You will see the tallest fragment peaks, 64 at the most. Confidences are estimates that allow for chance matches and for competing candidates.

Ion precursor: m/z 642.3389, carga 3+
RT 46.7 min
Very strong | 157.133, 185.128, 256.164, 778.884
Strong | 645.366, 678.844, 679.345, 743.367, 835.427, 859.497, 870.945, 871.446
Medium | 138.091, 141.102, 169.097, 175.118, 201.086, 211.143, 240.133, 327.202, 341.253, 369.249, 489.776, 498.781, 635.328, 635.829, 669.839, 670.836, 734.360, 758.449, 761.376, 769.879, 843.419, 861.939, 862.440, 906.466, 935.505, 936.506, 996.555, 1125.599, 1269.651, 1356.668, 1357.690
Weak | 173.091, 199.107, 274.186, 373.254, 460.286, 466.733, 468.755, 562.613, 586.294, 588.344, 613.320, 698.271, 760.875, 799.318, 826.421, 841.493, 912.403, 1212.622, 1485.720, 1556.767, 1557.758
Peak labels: 175.118 (y1 +R) | 274.186 (y2 +V) | 373.254 (y3 +V) | 460.286 (y4 +S) | 588.344 (y5 +Q) | 645.366 (y6 +G) | 758.449 (y7 +L) | 859.497 (y8 +T) | 996.555 (y9 +H) | 498.781 (y9 2+) | 1125.599 (y10 +E) | 1212.622 (y11 +S) | 1269.651 (y12 +G) | 635.328 (y12 2+) | 678.844 (y13 2+ +S) | 1485.720 (y14 +E) | 743.367 (y14 2+) | 1556.767 (y15 +A) | 778.884 (y15 2+) | 835.427 (y16 2+ +I) | 870.945 (y17 2+ +A) | 906.466 (y18 2+ +A) | 185.128 (b2 +LA) | 256.164 (b3 +A) | 369.249 (b4 +I) | 826.421 (b17 2+) | 841.493 (y8-H2O) | 489.776 (y9-H2O 2+) | 669.839 (y13-H2O 2+) | 734.360 (y14-H2O 2+) | 769.879 (y15-H2O 2+) | 861.939 (y17-H2O 2+) | 157.133 (a2) | 341.253 (a4) | 173.091 (internal AE-CO) | 201.086 (internal AE) | 327.202 (internal AAIA) | 635.829 (y12 2+ iso1) | 679.345 (y13 2+ iso1) | 862.440 (y17-H2O 2+ iso1) | 871.446 (y17 2+ iso1) | 1557.758 (y15 iso1)
Suggested sequence: LAAIAESGSEHTLGQSVVR
Assignment confidence: very high
Could also be: n/a
Theoretical neutral mass: 1924.0014 Da; Precursor error: -3.4 ppm; Cleavages seen: 18 of 18; From protein: P-type Cu(+) transporter (copA2, A0A060HJT0); Position in protein: 403-421; Organism: Nitrososphaera viennensis; Order not shown by the fragments: none

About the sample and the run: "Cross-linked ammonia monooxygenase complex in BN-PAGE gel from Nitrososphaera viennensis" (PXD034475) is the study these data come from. Organism: Nitrososphaera viennensis EN76. Sample details: strain: EN76; material: membrane protein complex (ammonia monooxygenase band); treatment: DSSO cross-linking; medium: freshwater medium with ammonium chloride and pyruvate, continuous culture; extract: DDM membrane extract, BN-PAGE band 7. Peptides were generated by digestion with trypsin. The mass spectrometer used was Q Exactive HF, with HCD as the fragmentation method.